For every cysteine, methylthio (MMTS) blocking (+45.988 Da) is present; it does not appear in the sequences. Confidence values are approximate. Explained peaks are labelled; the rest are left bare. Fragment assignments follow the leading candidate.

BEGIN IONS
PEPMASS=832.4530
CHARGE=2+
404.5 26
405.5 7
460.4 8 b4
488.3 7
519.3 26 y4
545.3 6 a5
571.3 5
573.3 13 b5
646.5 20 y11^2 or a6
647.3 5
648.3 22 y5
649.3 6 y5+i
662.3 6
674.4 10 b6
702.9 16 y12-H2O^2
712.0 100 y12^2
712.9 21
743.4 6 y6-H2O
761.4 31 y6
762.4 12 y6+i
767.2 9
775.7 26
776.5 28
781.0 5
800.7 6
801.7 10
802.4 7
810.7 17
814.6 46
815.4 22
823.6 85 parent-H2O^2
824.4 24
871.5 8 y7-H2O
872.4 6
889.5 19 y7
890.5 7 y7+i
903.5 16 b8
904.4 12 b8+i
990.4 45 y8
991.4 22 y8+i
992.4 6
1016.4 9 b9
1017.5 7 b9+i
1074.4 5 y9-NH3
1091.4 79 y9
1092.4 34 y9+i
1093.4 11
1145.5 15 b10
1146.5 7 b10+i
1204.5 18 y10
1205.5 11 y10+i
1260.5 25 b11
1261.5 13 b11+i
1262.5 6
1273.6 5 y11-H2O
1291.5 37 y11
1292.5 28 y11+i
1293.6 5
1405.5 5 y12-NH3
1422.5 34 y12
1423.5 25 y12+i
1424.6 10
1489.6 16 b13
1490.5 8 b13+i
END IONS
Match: IKMSLTTQLEDTKR - near certain
Modified residues: none
Formula: C70H126N20O24S
Error: -3.6 ppm
Share of listed intensity explained: 73%
Bond coverage: 11 of 13
Protein match: Myosin heavy chain, muscle (BEMITA_LOCUS1370, A0A9P0A0Z4)
Protein positions: 1306-1319
Organism: Bemisia tabaci

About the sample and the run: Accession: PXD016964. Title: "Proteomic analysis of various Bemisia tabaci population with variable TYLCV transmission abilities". Sample from Bemisia tabaci. Adults ground in liquid nitrogen, TCA-acetone precipitation, urea solubilisation, DTT reduction, MMTS blocking, trypsin digestion, SPE desalting; nanoLC C18 on LTQ Orbitrap Velos, top-10 DDA, triplicate injections with blanks. Conditions of this sample: material: whole adult insects; medium: cotton seedlings. The enzyme used for digestion was trypsin. The mass spectrometer used for acquisition was LTQ Orbitrap Velos. Fragment masses are of low resolution, good to about 0.5 m/z.